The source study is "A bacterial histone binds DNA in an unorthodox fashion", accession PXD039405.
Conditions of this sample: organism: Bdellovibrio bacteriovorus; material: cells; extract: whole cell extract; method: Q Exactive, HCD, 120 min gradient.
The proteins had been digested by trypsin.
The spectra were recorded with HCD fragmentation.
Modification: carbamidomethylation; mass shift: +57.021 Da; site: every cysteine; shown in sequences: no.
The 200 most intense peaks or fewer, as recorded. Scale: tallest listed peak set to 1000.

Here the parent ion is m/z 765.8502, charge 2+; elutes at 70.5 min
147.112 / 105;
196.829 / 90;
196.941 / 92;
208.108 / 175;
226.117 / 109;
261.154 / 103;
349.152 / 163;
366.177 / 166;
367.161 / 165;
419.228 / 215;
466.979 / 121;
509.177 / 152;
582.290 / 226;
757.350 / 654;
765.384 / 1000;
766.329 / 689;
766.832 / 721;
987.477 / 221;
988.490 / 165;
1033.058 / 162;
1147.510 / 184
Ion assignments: 147.112 [y1+ +K] | 261.154 [y2+ +N] | 419.228 [y4+ +GT] | 582.290 [y5+ +Y] | 987.477 [y8+ +YEI] | 1147.510 [y9+ +C] | 226.117 [b2+ +QP] | 208.108 [b2-H2O+] | 366.177 [b4-H2O+] | 367.161 [b4-NH3+] | 757.350 [prec-NH3++]
Peptide: QPGTCYEIYGTNK 99%
Elemental formula: C66H99N17O23S
Calculated monoisotopic mass: 1529.6820 Da
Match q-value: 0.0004
Residues whose order the peaks leave open: Q1-P2, G3-T4, Y6-I8, G10-T11